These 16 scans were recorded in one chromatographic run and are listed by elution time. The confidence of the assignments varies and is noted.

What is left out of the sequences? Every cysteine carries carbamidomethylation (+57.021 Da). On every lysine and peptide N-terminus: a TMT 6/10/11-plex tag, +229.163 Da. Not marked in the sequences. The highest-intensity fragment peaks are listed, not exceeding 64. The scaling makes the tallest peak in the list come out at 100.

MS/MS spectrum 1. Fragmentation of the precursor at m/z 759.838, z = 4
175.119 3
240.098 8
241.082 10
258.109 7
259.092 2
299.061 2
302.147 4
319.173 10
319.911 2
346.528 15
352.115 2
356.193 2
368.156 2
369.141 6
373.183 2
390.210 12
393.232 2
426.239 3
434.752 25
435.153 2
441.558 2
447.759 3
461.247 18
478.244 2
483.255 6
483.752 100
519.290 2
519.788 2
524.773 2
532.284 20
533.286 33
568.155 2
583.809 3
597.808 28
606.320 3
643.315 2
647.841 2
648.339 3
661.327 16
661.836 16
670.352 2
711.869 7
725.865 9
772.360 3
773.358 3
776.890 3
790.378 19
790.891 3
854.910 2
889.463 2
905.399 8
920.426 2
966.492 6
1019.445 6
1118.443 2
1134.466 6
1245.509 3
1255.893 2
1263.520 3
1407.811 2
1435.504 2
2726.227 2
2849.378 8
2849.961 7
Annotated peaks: 175.12 y1; 302.15 y3-NH3; 319.17 y3; 373.18 y4-NH3; 390.21 y4; 461.25 y5; 532.28 y6; 533.29 y6 13C; 643.32 y7-H2O; 661.33 y7; 772.36 y8-H2O; 773.36 y8-H2O 13C; 790.38 y8; 905.40 y9; 1019.45 y10; 1134.47 y11; 1245.51 y12-H2O; 1263.52 y12
Best candidate: RGGP(+15.99)GGGMDVEQQEEEDNDEEAAAGSR at M+1
Probability correct: 45%
Could also be: RGGPGGGM(+15.99)DVEQQEEEDNDEEAAAGSR at M+1 40%
Measured neutral mass: 3035.323 Da (M+1 peak)

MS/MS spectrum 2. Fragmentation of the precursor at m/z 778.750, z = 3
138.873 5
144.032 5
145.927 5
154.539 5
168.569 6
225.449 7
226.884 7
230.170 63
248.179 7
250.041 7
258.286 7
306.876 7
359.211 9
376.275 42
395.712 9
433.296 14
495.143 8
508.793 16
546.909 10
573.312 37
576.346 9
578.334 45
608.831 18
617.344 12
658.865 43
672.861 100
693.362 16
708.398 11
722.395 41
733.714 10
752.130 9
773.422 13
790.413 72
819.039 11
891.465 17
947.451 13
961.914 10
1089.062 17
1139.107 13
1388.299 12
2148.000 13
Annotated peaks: 230.17 tag ion; 359.21 b1; 376.28 y1; 395.71 y5^2; 508.79 b5^2; 573.31 b6^2; 578.33 y3; 608.83 b7^2; 672.86 b8^2; 693.36 y4; 722.40 b9^2; 790.41 y5; 891.47 y6
Best candidate: EGNKEEAQVTPDSDK
Probability correct: 99%
Could also be: -
PTMs: only the fixed ones
Measured neutral mass: 2333.228 Da

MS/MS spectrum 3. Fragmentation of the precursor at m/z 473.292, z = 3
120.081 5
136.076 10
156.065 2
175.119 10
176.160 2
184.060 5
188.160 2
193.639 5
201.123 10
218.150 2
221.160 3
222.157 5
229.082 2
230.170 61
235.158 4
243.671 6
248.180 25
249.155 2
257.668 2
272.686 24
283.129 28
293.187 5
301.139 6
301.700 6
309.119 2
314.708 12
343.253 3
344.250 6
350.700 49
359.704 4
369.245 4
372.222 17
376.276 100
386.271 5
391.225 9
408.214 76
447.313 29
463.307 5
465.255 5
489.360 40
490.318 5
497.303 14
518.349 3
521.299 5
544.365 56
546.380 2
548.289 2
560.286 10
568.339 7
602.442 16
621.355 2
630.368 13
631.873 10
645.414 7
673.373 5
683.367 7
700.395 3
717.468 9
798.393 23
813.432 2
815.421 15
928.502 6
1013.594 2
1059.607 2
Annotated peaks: 193.64 b1^2; 230.17 tag ion; 249.16 b2-NH3^2; 257.67 b2^2; 293.19 b3^2; 350.70 b4^2; 376.28 y1; 386.27 b1; 408.21 b5^2; 489.36 y2; 497.30 b2-NH3; 521.30 b7^2; 568.34 b3-NH3; 602.44 y3; 683.37 b4-NH3; 700.40 b4; 717.47 y4; 798.39 b5-NH3; 815.42 b5; 928.50 b6
Best candidate: RQADDLLK at M+1
Probability correct: 99%
Could also be: -
PTMs: only the fixed ones
Measured neutral mass: 1416.854 Da (M+1 peak)

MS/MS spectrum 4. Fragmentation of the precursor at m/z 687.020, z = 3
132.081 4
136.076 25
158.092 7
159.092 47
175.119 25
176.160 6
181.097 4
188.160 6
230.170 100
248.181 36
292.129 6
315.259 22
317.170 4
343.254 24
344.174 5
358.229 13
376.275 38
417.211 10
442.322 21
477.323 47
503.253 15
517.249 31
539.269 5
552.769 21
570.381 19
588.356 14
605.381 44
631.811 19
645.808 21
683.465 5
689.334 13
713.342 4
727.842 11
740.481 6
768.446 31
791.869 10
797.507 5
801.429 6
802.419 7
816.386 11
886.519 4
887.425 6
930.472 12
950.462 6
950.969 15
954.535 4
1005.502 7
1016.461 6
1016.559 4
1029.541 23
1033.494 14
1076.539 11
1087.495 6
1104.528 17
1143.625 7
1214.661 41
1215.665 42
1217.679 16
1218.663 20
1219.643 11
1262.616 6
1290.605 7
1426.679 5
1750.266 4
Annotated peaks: 136.08 imm. Y; 159.09 imm. W; 230.17 tag ion; 317.17 b3^2; 344.17 b4-NH3^2; 376.28 y1; 417.21 b5^2; 477.32 y2; 517.25 b7^2; 552.77 b8^2; 588.36 y3-NH3; 605.38 y3; 645.81 b9^2; 768.45 y4; 816.39 b5-NH3; 887.43 b6-NH3; 1005.50 a7; 1016.46 b7-NH3; 1033.49 b7; 1076.54 a8; 1087.50 b8-NH3; 1104.53 b8; 1262.62 a9; 1290.61 b9
Best candidate: CSRAEAEAWYQTK at M+1
Probability correct: 99%
Could also be: -
PTMs: only the fixed ones
Measured neutral mass: 2058.038 Da (M+1 peak)

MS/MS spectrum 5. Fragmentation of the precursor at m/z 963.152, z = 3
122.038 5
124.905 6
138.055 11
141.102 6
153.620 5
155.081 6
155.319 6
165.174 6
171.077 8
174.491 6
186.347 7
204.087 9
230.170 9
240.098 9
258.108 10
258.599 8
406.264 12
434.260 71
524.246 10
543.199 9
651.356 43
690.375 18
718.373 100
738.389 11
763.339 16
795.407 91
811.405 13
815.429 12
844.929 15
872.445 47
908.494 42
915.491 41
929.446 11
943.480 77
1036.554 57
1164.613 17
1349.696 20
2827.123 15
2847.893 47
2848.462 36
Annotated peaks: 155.08 internal-PG; 171.08 internal-P(+15.99)G; 230.17 tag ion; 240.10 internal-P(+15.99)GS-H2O; 258.11 internal-P(+15.99)GS; 406.26 a2; 434.26 b2; 524.25 internal-P(+15.99)GPAGQ; 651.36 y7; 690.38 a5; 718.37 b5; 738.39 y8; 795.41 y9; 815.43 b6; 872.45 b7; 908.49 y10; 915.49 a8; 943.48 b8; 1036.55 y12; 1164.61 y13; 1349.70 y15
Best candidate: GFP(+15.99)GNPGAP(+15.99)GSP(+15.99)GPAGQQGAIGSPGPAGPR
Probability correct: 35%
Could also be: -
Measured neutral mass: 2886.434 Da

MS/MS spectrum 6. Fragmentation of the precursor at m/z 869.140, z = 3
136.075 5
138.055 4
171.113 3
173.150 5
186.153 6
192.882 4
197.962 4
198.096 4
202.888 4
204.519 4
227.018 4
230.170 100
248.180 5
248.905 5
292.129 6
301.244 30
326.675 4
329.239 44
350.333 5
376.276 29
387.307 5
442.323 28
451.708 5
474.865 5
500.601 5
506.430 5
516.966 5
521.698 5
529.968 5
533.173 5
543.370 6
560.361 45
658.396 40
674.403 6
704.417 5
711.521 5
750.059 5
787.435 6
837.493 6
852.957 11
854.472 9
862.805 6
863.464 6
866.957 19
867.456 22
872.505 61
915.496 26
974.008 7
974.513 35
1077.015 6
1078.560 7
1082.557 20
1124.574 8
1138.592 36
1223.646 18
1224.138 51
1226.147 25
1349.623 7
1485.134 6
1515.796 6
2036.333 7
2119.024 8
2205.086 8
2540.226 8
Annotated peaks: 136.08 imm. Y; 171.11 internal-AV; 230.17 tag ion; 292.13 internal-QY; 301.24 a1; 329.24 b1; 376.28 y1; 442.32 b2; 543.37 b3; 560.36 y3; 658.40 b4; 674.40 y4; 787.44 b5; 862.81 p-H2O^3; 866.96 b13^2; 867.46 b13^2 13C; 872.51 y6; 915.50 b6; 974.01 y15^2; 974.51 y15^2 13C; 1078.56 b7; 1138.59 y18^2; 1515.80 b11-NH3
Best candidate: VLTDEQYQAVRAEPTNPSK at M+1
Probability correct: 99%
Could also be: -
PTMs: only the fixed ones
Measured neutral mass: 2604.398 Da (M+1 peak)

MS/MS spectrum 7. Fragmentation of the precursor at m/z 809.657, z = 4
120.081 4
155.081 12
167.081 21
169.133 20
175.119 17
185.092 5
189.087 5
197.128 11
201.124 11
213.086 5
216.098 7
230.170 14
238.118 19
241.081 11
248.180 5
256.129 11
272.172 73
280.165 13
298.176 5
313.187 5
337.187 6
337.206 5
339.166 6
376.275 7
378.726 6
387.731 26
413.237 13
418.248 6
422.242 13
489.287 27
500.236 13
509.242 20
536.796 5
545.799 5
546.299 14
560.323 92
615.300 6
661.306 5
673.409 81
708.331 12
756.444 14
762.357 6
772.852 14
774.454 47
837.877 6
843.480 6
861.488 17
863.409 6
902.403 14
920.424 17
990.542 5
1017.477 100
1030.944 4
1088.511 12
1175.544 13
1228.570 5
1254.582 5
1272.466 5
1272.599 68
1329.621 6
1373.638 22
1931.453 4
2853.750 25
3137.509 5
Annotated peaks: 155.08 internal-GP; 167.08 internal-PS-H2O; 169.13 internal-PV-CO; 175.12 y1; 185.09 internal-PS; 189.09 internal-TS; 197.13 internal-PV; 201.12 internal-VT; 216.10 internal-SQ; 230.17 tag ion; 238.12 internal-PSA-H2O; 256.13 internal-PSA; 272.17 y2; 280.17 internal-PVT-H2O; 298.18 internal-PVT; 418.25 b2; 489.29 b3; 500.24 y9-H2O^2; 509.24 y9^2; 560.32 b4; 661.31 y5; 673.41 b5; 756.44 b6-H2O; 762.36 y6; 774.45 b6; 843.48 b7-H2O; 861.49 b7; 863.41 y7; 920.42 y8; 1017.48 y9; 1088.51 y10; 1175.54 y11; 1254.58 y12-H2O; 1272.60 y12; 1373.64 y13
Best candidate: STAALTSQTGSSSGPVTVTPSAPGTTTCQPR at M+1
Probability correct: 95%
Could also be: -
PTMs: only the fixed ones
Measured neutral mass: 3234.599 Da (M+1 peak)

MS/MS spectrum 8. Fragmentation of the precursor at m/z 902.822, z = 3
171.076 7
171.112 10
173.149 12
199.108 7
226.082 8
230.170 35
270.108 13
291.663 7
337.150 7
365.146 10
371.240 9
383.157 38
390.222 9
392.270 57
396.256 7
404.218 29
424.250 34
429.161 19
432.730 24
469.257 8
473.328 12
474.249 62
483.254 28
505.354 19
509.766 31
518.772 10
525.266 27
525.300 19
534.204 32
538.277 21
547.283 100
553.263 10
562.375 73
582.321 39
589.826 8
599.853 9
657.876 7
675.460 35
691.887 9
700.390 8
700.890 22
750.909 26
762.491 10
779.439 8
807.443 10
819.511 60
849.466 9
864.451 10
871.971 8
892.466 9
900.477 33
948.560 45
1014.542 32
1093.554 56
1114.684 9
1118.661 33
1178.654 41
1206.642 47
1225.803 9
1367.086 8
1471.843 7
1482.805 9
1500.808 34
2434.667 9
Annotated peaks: none made
Best candidate: none found
Measured neutral mass: 2705.444 Da

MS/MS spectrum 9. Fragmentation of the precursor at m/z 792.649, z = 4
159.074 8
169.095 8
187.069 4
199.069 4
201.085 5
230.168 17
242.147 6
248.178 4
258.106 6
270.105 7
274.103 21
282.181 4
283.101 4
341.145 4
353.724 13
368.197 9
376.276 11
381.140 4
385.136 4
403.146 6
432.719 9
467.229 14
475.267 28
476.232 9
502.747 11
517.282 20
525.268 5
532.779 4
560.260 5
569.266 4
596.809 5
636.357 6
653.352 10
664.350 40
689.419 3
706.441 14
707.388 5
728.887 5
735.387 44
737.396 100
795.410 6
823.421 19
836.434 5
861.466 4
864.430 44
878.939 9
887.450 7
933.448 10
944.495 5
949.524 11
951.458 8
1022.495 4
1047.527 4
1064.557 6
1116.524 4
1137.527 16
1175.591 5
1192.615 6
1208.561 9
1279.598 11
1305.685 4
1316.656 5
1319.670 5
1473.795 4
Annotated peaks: 201.09 internal-AE; 274.10 internal-SAD; 282.18 internal-PAL; 341.15 internal-GDPA; 353.72 y4^2; 376.28 y1; 403.15 internal-ESAD; 475.27 y7^2; 517.28 b3; 525.27 internal-PALQD; 532.78 y8^2; 596.81 y9^2; 636.36 a4; 653.35 y10^2; 664.35 b4; 689.42 y4-NH3; 706.44 y4; 707.39 a5; 728.89 y12-NH3^2; 735.39 b5; 737.40 y12^2; 823.42 y14^2; 836.43 a6; 861.47 y6-NH3; 864.43 b6; 878.94 y15-NH3^2; 887.45 y15^2; 933.45 b7-H2O; 949.52 y7; 951.46 b7; 1022.50 b8; 1047.53 y8-NH3; 1064.56 y8; 1137.53 b9; 1175.59 y9-NH3; 1192.62 y9; 1208.56 b10; 1279.60 b11; 1305.69 y10; 1473.80 y12
Best candidate: GTEFAESADAALQGDPALQDAGDSSRK at M+2
Probability correct: 99%
Could also be: -
PTMs: only the fixed ones
Measured neutral mass: 3166.567 Da (M+2 peak)

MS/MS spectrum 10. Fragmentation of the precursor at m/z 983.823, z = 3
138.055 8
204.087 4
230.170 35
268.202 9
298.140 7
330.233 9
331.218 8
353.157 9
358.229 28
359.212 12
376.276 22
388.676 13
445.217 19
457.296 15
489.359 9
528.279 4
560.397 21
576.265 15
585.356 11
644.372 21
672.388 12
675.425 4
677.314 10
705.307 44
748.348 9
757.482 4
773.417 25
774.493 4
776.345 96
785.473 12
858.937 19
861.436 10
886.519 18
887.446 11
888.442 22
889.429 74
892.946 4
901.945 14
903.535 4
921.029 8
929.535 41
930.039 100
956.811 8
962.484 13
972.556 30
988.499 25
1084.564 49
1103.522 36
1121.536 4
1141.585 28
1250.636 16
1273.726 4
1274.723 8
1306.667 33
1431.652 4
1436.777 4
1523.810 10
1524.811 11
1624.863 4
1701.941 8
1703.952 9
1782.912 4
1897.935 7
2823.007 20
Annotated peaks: 230.17 tag ion; 331.22 a1; 359.21 b1; 528.28 y4-NH3; 576.27 b3; 644.37 y5; 677.31 a4; 705.31 b4; 748.35 a5; 773.42 y6; 776.35 b5; 861.44 a6; 888.44 y7; 889.43 b6; 962.48 p-CH4SO^3; 988.50 b7; 1084.56 y9; 1103.52 b8; 1141.59 y10; 1431.65 b12-H2O; 1436.78 y13-CH4SO; 1523.81 y14-CH4SO; 1524.81 y14-CH4SO 13C; 1624.86 y15-CH4SO; 1782.91 y17-CH4SO
Best candidate: EGCEAIVDTGTSLM(+15.99)VGPVDEVRELQ
Probability correct: 90%
Could also be: -
PTMs: oxidation on M14
Measured neutral mass: 2948.447 Da

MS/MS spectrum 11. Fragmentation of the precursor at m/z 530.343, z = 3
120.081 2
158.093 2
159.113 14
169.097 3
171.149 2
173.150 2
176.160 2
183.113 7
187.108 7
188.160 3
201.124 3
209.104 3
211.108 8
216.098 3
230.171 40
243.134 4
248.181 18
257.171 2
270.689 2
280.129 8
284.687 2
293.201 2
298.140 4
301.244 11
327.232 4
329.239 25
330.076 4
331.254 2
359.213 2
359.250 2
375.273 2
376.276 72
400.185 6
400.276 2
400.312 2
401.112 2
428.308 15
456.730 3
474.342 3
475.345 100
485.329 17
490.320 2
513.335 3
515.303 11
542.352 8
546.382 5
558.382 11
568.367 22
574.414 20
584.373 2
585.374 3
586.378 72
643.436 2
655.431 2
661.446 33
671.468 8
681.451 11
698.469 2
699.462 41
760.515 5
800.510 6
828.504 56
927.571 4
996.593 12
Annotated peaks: 159.11 internal-VS-CO; 169.10 internal-VS-H2O; 187.11 internal-VS; 230.17 tag ion; 243.13 internal-IE; 301.24 a1; 329.24 b1; 359.25 y1-NH3; 376.28 y1; 400.31 a2; 428.31 b2; 475.35 y2; 485.33 b3; 558.38 a4; 568.37 b4-H2O; 574.41 y3; 586.38 b4; 643.44 y4-H2O; 661.45 y4; 671.47 a5; 681.45 b5-H2O; 699.46 b5; 760.52 y5; 800.51 a6; 828.50 b6; 927.57 b7; 996.59 b8-H2O
Best candidate: VVGTIEVSVVK at M+1
Probability correct: 99%
Could also be: -
PTMs: only the fixed ones
Measured neutral mass: 1588.007 Da (M+1 peak)

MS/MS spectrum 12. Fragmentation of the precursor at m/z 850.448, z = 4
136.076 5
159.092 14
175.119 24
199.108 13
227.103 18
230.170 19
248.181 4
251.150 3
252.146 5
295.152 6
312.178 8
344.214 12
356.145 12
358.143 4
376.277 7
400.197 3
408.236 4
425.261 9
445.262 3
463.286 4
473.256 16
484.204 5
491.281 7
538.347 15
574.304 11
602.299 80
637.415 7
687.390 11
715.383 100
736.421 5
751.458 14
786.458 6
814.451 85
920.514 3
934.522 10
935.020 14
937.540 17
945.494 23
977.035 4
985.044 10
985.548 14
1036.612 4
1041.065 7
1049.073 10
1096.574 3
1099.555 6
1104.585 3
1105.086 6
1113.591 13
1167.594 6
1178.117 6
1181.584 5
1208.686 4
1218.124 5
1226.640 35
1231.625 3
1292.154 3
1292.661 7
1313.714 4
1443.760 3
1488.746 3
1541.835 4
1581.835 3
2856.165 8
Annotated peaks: 136.08 imm. Y; 159.09 imm. W; 175.12 y1; 199.11 internal-PE-CO; 227.10 internal-PE; 230.17 tag ion; 251.15 internal-LH; 295.15 y2-NH3; 312.18 y2; 344.21 b1; 356.15 internal-PEE; 358.14 internal-MPE; 400.20 internal-REN; 408.24 y3-NH3; 425.26 y3; 445.26 a2; 473.26 b2; 484.20 internal-PEEQ; 538.35 y4; 574.30 a3; 602.30 b3; 637.42 y5; 687.39 a4; 715.38 b4; 751.46 y6; 786.46 a5; 814.45 b5; 920.51 y7-NH3; 934.52 y15^2; 935.02 y15^2 13C; 937.54 y7; 945.49 b6; 985.04 y16^2; 985.55 y16^2 13C; 1036.61 y8; 1049.07 y17^2; 1099.56 b17^2; 1104.59 y18-H2O^2; 1105.09 y18-NH3^2; 1113.59 y18^2; 1178.12 y19^2; 1218.12 y20-NH3^2; 1226.64 y20^2; 1292.15 y21^2; 1292.66 y21^2 13C; 1313.71 y10; 1581.84 y12-NH3
Best candidate: NEEIVMPEEQTGLVRENYVWNVLLHR at M+2
Probability correct: 99%
Could also be: -
PTMs: only the fixed ones
Measured neutral mass: 3397.763 Da (M+2 peak)

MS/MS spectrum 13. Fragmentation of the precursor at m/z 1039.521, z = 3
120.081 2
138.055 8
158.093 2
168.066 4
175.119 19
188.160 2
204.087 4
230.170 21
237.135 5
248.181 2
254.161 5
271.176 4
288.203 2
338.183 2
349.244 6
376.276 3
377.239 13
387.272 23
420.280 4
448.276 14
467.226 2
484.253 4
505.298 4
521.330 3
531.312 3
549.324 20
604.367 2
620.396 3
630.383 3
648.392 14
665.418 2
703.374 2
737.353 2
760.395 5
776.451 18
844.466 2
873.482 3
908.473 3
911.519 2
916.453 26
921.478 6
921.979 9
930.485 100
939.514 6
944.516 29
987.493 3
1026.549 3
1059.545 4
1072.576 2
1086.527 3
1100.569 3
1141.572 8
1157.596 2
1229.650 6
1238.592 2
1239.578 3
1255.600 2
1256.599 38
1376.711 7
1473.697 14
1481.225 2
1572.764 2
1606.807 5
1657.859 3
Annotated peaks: 120.08 imm. F; 158.09 y1-NH3; 175.12 y1; 230.17 tag ion; 254.16 internal-PR; 271.18 y2-NH3; 288.20 y2; 349.24 a1; 377.24 b1; 387.27 y3; 420.28 a2; 448.28 b2; 484.25 internal-PRTE; 521.33 a3; 531.31 b3-H2O; 549.32 b3; 620.40 a4; 630.38 b4-H2O; 648.39 b4; 703.37 y7; 760.40 y8; 776.45 b5; 873.48 y9; 911.52 a6; 921.48 y18-H2O^2; 921.98 y18-NH3^2; 930.49 y18^2; 939.51 b6; 944.52 y10; 1026.55 b7; 1059.55 y11; 1086.53 b17^2; 1141.57 b8; 1229.65 y13; 1238.59 b9-H2O; 1239.58 b9-NH3; 1256.60 b9; 1376.71 y14; 1606.81 y16
Best candidate: FATVQYSDDPRTEFGLDALGSGGDVIR at M+1
Probability correct: 99%
Could also be: -
PTMs: only the fixed ones
Measured neutral mass: 3115.541 Da (M+1 peak)

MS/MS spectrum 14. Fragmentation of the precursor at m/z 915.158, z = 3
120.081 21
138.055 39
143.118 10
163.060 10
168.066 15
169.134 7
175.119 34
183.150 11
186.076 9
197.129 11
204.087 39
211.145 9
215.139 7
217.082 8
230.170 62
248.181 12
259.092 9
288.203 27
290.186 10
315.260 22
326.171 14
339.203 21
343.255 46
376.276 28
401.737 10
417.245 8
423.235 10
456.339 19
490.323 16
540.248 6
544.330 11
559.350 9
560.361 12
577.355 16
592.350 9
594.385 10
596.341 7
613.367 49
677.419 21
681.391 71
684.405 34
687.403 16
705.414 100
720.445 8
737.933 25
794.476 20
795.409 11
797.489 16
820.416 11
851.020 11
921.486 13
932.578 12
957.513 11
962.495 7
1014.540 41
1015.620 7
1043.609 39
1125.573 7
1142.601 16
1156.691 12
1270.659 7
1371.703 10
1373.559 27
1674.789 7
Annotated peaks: 120.08 imm. F; 169.13 internal-PV-CO; 175.12 y1; 183.15 internal-PL-CO; 197.13 internal-PV; 211.15 internal-PL; 215.14 internal-IT; 217.08 internal-TD; 230.17 tag ion; 288.20 y2; 315.26 a1; 326.17 internal-PVE; 339.20 internal-QPL; 343.26 b1; 417.25 y3; 490.32 b2; 559.35 b3-H2O; 577.36 b3; 596.34 y5-NH3; 613.37 y5; 677.42 a4; 684.41 y6; 687.40 b4-H2O; 705.41 b4; 797.49 y7; 957.51 y8; 962.50 y17-H2O^2; 1014.54 y9; 1015.62 a7; 1043.61 b7; 1125.57 y10-NH3; 1142.60 y10; 1156.69 b8; 1270.66 y11; 1371.70 y12
Best candidate: LFSQPLQITDTQQGCIAPVELR
Probability correct: 99%
Could also be: -
PTMs: only the fixed ones
Measured neutral mass: 2742.452 Da

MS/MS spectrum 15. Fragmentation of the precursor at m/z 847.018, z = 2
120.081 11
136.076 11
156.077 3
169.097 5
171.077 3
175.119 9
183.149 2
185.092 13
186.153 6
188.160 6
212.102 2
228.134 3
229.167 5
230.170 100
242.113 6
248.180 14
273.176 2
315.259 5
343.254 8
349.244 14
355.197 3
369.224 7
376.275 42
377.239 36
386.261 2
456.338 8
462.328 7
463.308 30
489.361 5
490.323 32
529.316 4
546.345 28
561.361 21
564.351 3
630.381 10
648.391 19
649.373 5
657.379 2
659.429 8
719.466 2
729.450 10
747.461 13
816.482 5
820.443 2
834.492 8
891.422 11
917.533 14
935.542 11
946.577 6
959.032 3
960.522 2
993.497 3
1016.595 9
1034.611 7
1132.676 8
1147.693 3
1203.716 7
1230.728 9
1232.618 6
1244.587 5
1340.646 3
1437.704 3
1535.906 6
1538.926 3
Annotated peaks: 120.08 imm. F; 171.08 internal-T(-18.01)S; 230.17 tag ion; 349.24 a1; 376.28 y1; 377.24 b1; 462.33 a2; 463.31 y2; 490.32 b2; 529.32 y3-NH3; 546.35 y3; 561.36 b3; 630.38 b4-H2O; 648.39 b4; 659.43 y4; 719.47 a5; 729.45 b5-H2O; 747.46 b5; 816.48 b6-H2O; 834.49 b6; 917.53 b7-H2O; 935.54 b7; 946.58 y7; 1016.60 b8-H2O; 1034.61 b8; 1132.68 y9; 1147.69 b9; 1203.72 y10; 1230.73 b10
Best candidate: FLASVSTVLT(-18.01)SK
Probability correct: 90%
Could also be: -
PTMs: dehydration on T10
Measured neutral mass: 1692.021 Da

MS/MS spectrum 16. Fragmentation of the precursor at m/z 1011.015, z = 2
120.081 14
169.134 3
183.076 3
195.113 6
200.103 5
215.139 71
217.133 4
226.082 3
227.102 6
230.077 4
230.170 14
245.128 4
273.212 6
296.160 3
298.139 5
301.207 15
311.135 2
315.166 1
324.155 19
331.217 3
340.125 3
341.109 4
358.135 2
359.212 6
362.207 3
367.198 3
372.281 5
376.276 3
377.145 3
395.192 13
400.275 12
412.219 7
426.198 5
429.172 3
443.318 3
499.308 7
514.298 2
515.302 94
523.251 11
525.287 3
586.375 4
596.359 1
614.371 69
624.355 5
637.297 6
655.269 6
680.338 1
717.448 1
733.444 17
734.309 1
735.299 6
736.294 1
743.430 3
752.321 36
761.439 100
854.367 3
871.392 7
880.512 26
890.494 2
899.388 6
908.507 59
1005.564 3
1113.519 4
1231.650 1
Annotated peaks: 120.08 imm. F; 195.11 internal-PP; 200.10 internal-AQ; 215.14 y2; 217.13 internal-FP-CO; 227.10 internal-PE; 230.08 internal-ND; 230.17 tag ion; 245.13 internal-FP; 273.21 a1; 298.14 internal-PEA; 301.21 b1; 324.16 internal-PPE; 358.14 internal-QND; 362.21 y3; 372.28 a2; 377.15 internal-NDF; 395.19 internal-PPEA; 400.28 b2; 426.20 internal-PEAQ; 429.17 internal-AQND; 515.30 b3; 523.25 internal-PPEAQ; 586.38 a4; 596.36 b4-H2O; 614.37 b4; 637.30 internal-PPEAQN; 655.27 internal-PEAQND; 733.44 a5; 743.43 b5-H2O; 761.44 b5; 880.51 a6; 890.49 b6-H2O; 908.51 b6; 1005.56 b7; 1113.52 y10; 1231.65 b9
Best candidate: AVDVFFPPEAQNDFPV
Probability correct: 99%
Could also be: -
PTMs: only the fixed ones
Measured neutral mass: 2020.015 Da

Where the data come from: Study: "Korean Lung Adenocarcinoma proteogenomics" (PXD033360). The origin of the sample is Homo sapiens. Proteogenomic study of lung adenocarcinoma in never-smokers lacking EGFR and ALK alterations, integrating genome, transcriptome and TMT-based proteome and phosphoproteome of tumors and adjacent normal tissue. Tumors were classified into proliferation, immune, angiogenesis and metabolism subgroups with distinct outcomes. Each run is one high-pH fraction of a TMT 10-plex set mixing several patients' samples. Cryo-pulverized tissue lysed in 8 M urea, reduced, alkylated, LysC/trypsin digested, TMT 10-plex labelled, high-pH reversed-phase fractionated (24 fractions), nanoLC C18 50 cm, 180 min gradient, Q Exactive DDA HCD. The sample: material: lung tissue; clinical group: never-smoker lung adenocarcinoma without EGFR or ALK alteration; extract: tryptic peptides, high-pH reversed-phase fraction, global proteome; fraction: 13. Proteins were cut into peptides with trypsin. The peptide ions were fragmented by HCD; the mass spectrometer was Q Exactive.